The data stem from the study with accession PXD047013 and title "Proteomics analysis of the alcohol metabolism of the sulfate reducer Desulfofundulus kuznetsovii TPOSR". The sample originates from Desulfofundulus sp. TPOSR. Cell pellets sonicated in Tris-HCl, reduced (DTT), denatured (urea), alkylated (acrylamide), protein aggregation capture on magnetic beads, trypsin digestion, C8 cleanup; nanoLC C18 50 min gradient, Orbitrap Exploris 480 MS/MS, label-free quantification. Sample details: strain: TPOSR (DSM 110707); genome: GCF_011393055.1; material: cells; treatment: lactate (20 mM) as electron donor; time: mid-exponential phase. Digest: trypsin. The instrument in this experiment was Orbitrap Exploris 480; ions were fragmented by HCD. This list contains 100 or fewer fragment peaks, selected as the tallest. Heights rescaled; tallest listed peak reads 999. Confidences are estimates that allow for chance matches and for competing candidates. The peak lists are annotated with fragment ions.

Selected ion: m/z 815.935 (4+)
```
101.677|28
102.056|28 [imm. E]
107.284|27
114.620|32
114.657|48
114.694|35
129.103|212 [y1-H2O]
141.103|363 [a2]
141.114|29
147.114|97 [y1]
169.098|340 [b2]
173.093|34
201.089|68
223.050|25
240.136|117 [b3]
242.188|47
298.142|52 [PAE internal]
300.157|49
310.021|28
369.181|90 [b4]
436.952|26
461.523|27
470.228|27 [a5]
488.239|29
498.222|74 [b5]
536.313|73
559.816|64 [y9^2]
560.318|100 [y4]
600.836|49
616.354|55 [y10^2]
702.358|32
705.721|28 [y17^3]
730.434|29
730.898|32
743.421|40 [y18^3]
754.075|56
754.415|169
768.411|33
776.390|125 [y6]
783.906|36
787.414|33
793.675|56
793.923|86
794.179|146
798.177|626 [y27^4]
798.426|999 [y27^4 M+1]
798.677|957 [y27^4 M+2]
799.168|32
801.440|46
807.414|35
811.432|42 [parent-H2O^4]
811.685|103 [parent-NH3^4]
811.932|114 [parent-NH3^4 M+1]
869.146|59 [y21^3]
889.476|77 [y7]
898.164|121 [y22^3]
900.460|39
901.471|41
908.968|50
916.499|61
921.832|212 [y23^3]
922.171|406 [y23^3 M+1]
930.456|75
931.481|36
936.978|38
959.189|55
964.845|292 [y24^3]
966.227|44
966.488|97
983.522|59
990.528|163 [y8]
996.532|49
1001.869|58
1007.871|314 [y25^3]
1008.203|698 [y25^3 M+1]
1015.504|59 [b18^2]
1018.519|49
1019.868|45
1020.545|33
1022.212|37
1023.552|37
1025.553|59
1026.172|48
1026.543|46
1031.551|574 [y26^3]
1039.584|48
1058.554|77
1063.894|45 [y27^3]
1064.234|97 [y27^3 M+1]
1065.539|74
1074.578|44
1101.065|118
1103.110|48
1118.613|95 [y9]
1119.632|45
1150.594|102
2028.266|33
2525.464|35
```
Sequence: APAEEASYTLLREQLEEVLKTLTDREQK (confidence 0.99)
Modifications: none | Elemental formula: C141H234N38O50 | Theoretical neutral mass: 3259.6936 Da | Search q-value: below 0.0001 | From protein: RNA polymerase sigma factor SigA (sigA, A0A1M6A647) | Protein positions: 281-308 | Precursor neutral mass: 3259.711 Da | Stretches of unproven order: Y8-L10, R12-V18, T23-D24, R25-Q27